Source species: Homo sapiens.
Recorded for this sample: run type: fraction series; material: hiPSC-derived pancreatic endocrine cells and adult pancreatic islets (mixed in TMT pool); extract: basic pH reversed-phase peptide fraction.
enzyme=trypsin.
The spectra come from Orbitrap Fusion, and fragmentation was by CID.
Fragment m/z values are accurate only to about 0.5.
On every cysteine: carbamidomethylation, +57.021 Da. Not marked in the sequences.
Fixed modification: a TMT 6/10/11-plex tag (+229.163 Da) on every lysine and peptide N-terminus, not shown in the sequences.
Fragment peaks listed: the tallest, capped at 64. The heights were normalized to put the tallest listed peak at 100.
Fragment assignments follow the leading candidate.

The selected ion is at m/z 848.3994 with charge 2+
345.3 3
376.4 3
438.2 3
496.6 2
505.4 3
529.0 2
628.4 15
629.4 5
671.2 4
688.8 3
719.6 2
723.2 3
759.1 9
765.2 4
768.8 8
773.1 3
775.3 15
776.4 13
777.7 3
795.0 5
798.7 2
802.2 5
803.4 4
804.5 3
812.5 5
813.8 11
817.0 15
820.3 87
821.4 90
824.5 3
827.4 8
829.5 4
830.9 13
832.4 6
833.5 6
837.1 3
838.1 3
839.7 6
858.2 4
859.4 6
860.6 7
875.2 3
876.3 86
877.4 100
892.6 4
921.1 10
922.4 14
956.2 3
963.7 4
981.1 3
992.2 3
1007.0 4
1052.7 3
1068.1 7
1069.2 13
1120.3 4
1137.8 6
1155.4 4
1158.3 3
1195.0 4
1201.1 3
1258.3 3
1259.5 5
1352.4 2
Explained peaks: {"y6": 723.2, "y7 +P": 820.3, "y8 +T": 921.1, "b3 +DPS": 529.0, "b4 +V": 628.4, "b5 +F": 775.3, "b6 +T": 876.3, "y7-H2O": 802.2, "b6-H2O": 858.2, "b4 isotope": 629.4}
Best candidate: DPSVFTPPSTCQM
Chance of being right: 99%
PTMs: only the fixed ones
Elemental formula: C70[13C]4H115N16[15N]O24S2
Monoisotopic mass: 1694.7847 Da
Error: -0.3 ppm
Intensity explained: 34%
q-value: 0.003
Taxon: Homo sapiens
Order not fixed by the main ion series: D1-S3, P8-M13